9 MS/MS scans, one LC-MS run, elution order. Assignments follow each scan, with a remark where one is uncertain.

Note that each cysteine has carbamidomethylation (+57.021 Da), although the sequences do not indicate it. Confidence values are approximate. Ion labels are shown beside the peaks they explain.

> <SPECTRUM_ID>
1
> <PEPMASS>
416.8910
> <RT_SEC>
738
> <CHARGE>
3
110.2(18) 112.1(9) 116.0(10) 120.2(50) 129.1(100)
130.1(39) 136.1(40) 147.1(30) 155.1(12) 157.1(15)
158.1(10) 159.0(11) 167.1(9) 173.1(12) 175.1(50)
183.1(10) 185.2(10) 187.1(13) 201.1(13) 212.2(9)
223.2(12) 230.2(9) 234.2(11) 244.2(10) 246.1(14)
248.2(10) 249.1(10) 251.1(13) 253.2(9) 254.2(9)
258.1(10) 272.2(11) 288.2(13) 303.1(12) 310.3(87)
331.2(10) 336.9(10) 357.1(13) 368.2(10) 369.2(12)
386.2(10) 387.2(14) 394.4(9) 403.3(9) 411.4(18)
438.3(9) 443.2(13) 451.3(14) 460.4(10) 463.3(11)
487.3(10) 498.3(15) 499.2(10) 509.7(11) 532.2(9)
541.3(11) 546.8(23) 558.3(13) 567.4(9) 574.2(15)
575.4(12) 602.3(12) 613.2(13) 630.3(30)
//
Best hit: unassigned
Measured neutral mass: 1247.651 Da

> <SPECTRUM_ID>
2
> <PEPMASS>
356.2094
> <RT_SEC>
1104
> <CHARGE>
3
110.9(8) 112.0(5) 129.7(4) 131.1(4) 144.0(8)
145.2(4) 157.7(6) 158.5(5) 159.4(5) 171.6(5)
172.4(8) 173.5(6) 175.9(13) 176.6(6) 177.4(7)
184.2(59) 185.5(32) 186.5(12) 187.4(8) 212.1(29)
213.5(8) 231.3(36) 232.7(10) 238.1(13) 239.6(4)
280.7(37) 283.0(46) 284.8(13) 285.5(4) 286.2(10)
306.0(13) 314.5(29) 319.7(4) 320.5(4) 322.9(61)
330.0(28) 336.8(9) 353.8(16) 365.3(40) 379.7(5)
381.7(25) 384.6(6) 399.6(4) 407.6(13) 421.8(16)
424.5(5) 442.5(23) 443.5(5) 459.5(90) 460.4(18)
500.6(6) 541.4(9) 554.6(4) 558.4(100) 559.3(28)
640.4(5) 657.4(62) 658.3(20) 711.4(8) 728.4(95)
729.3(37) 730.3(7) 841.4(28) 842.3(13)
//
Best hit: none found
Measured neutral mass: 1065.606 Da

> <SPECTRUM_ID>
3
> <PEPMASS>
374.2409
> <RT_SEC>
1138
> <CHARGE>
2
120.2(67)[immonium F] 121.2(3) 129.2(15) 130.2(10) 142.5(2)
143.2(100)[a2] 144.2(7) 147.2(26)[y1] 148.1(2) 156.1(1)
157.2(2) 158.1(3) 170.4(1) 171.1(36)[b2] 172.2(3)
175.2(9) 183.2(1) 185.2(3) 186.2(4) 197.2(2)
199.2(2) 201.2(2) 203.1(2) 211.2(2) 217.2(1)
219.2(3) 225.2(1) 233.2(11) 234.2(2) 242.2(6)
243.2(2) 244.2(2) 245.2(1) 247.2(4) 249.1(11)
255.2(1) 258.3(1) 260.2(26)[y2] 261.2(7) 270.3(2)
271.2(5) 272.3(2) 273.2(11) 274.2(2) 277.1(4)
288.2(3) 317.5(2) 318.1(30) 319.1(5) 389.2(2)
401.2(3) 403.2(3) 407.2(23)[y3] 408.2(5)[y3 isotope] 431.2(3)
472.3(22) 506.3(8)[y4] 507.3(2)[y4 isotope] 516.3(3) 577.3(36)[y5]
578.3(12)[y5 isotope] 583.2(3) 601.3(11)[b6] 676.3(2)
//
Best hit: AVAVFLK (confidence 0.90)
Theoretical neutral mass: 746.4691 Da | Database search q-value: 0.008 | Measured neutral mass: 746.467 Da

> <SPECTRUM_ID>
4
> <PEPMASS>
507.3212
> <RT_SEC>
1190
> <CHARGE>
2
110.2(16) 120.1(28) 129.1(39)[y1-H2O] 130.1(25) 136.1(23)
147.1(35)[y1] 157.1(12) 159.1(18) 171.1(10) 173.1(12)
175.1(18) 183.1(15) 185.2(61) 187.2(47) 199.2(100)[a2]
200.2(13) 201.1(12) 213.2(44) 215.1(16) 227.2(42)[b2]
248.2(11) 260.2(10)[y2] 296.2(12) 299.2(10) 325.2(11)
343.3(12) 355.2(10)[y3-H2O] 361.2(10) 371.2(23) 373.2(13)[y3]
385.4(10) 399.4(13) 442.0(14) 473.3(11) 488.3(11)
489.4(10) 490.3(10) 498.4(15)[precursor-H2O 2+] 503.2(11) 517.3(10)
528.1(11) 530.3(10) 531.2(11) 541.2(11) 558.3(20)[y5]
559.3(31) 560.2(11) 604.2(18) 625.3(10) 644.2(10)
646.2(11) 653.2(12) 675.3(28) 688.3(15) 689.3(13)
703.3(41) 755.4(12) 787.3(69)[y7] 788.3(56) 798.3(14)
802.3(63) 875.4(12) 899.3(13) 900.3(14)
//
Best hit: LITQANLLK (confidence 0.90)
Theoretical neutral mass: 1012.6281 Da | Measured neutral mass: 1012.628 Da

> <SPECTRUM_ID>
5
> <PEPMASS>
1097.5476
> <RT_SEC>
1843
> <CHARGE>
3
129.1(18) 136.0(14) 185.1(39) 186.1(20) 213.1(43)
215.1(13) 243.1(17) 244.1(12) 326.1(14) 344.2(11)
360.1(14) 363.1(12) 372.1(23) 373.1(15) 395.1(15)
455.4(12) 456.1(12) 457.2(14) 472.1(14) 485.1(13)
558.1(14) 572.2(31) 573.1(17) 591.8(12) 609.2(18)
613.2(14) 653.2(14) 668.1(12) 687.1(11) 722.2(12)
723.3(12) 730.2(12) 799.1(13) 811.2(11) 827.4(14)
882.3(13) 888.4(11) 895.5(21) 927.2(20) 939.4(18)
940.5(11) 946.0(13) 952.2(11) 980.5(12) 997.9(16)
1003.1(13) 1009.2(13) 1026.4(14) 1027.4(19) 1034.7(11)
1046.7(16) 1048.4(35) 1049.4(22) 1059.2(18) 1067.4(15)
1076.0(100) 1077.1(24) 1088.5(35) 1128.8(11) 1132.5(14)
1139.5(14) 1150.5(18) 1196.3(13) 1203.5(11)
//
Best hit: unidentified
Measured neutral mass: 3289.621 Da

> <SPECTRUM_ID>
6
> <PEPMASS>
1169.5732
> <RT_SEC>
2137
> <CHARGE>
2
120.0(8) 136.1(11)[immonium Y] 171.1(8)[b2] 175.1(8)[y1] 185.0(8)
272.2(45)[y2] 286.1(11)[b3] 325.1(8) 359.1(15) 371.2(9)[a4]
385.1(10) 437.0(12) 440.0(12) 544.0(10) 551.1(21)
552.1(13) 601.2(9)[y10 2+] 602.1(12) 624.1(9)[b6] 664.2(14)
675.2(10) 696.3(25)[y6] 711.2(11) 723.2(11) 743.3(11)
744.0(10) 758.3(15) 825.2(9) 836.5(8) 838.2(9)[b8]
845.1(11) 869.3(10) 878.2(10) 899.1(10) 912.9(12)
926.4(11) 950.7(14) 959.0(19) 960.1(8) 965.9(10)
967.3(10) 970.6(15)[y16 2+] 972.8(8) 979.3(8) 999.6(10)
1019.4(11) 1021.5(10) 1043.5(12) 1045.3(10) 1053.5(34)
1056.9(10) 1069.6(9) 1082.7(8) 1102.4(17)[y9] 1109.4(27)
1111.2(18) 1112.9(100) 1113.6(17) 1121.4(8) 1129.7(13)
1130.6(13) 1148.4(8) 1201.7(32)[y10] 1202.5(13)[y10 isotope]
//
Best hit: GLDIPQVDWIVQYDPPDDPR (confidence 0.90)
Theoretical neutral mass: 2337.1277 Da | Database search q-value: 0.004 | Measured neutral mass: 2337.132 Da

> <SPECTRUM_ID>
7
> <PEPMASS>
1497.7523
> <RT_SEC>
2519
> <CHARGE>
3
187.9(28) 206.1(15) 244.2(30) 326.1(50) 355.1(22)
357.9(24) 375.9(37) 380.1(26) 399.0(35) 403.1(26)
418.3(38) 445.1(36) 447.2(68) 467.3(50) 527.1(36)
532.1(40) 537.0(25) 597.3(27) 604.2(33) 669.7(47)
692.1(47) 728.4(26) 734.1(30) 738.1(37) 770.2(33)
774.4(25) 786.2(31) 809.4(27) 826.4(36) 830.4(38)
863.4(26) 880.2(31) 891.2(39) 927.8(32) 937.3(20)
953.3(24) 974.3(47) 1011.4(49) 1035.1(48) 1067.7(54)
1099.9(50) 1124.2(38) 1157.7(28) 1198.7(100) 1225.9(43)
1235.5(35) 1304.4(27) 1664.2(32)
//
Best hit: no confident match
Measured neutral mass: 4490.235 Da

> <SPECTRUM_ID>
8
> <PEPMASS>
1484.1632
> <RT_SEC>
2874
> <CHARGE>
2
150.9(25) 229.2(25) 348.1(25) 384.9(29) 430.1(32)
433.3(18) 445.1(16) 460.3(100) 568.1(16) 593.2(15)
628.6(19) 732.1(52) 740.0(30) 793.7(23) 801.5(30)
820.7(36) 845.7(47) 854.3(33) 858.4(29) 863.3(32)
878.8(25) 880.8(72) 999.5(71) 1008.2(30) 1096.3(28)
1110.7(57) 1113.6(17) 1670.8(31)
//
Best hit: no peptide assigned
Measured neutral mass: 2966.312 Da

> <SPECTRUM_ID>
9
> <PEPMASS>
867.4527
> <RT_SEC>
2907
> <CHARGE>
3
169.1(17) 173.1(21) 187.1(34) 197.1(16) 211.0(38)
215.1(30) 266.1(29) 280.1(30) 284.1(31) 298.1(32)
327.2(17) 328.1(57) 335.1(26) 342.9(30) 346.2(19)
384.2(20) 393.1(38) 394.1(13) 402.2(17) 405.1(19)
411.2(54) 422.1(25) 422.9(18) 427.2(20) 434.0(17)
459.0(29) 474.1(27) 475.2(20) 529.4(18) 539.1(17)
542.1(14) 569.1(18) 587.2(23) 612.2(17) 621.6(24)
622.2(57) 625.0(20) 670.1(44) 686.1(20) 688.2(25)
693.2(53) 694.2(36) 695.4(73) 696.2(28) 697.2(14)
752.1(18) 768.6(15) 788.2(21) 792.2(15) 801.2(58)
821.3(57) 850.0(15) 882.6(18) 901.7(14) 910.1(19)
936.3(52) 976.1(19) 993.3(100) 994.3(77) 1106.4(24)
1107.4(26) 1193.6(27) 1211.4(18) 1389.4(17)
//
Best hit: none found
Measured neutral mass: 2599.336 Da

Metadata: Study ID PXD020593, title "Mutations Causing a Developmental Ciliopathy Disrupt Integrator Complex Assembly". Species listed for the study: Drosophila melanogaster and Homo sapiens. Conditions of this sample: strain: S2. Cleavage enzyme: trypsin. Analysis was carried out on Orbitrap Fusion. Expect fragment mass errors of up to 0.5 m/z.